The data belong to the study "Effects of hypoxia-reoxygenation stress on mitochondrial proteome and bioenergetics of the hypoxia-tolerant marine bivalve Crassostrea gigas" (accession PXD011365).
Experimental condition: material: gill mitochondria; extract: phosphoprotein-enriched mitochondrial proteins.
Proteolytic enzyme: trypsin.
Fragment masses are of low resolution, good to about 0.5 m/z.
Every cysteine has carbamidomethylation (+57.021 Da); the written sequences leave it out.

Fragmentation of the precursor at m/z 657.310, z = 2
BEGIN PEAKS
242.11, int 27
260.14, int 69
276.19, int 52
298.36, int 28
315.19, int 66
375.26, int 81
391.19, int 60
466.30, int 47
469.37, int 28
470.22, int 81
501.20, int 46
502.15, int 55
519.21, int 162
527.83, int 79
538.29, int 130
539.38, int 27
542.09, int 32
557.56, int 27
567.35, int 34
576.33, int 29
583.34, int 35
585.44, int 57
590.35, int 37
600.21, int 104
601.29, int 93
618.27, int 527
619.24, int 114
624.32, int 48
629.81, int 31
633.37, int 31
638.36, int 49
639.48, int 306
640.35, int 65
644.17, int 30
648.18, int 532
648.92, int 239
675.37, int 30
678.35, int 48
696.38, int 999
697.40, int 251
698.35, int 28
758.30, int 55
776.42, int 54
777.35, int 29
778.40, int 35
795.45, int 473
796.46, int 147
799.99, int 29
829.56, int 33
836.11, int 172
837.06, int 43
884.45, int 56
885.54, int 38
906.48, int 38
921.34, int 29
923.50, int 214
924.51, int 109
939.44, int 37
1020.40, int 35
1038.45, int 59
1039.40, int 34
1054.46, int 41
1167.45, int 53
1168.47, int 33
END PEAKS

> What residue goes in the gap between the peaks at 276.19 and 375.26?
The separation is 99.07, consistent with valine (V) at residue mass 99.07.

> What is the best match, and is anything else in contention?
GSDMQVGTYVEK
Estimated confidence: 0.90

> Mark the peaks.
b3-H2O+: 242.11
b3+: 260.14
y2+: 276.19
y3+: 375.26
b4+: 391.19
b5-H2O+: 501.20
b5-NH3+: 502.15
b5+: 519.21
y9++: 527.83
y4+: 538.29
y4+ M+1: 539.38
y10++: 585.44
b6-H2O+: 600.21
b6+: 618.27
b6+ M+1: 619.24
y5+: 639.48
y5+ M+1: 640.35
prec-H2O++: 648.18
b7+: 675.37
y6-H2O+: 678.35
y6+: 696.38
y6+ M+1: 697.40
b8-H2O+: 758.30
b8+: 776.42
y7-NH3+: 778.40
y7+: 795.45
y7+ M+1: 796.46
y8-NH3+: 906.48
b9-H2O+: 921.34
y8+: 923.50
y8+ M+1: 924.51
b9+: 939.44
b10-H2O+: 1020.40
b10+: 1038.45
b10+ M+1: 1039.40
y9+: 1054.46
b11+: 1167.45
b11+ M+1: 1168.47

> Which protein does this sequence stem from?
NADH-ubiquinone oxidoreductase 75 kDa subunit, mitochondrial (CGI_10021398, K1RIT6), residues 207 to 218 (not unique: other genes encoding it, 1).

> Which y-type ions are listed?
y2, y3, y4, y5, y6, y7, y8, y9 and y10.

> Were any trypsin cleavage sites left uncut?
None were missed.